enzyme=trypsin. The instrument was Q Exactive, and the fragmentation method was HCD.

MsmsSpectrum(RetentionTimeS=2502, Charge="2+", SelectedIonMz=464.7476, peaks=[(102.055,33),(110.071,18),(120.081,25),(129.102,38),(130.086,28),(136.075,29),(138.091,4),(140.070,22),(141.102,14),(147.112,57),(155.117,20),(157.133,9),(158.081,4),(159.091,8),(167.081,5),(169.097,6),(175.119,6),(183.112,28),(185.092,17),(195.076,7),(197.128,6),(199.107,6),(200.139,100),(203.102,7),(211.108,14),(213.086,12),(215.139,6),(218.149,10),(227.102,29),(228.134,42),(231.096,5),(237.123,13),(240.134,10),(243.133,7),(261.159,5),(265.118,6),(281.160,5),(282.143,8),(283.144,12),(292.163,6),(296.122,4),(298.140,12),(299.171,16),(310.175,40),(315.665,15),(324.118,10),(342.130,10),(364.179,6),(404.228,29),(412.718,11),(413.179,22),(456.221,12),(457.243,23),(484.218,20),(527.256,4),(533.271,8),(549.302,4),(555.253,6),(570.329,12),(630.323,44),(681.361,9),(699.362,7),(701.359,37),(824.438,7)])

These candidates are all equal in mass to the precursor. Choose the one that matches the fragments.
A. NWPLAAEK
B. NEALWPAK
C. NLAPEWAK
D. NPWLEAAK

Answer: C
Matched b and y fragment ions: 1 for A, 2 for B, 9 for C and 2 for D.

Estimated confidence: 0.99
Annotation:
ion	m/z
imm(E)	102.055
y1-H2O	129.102
y1-NH3	130.086
y1	147.112
imm(W)	159.091
a2	200.139
b2-NH3	211.108
y2	218.149
b2	228.134
b3-H2O	281.160
b3-NH3	282.143
APE internal	298.140
b3	299.171
y5²⁺	315.665
y3	404.228
PEW internal	413.179
APEW internal	484.218
y4	533.271
y5	630.323
y6	701.359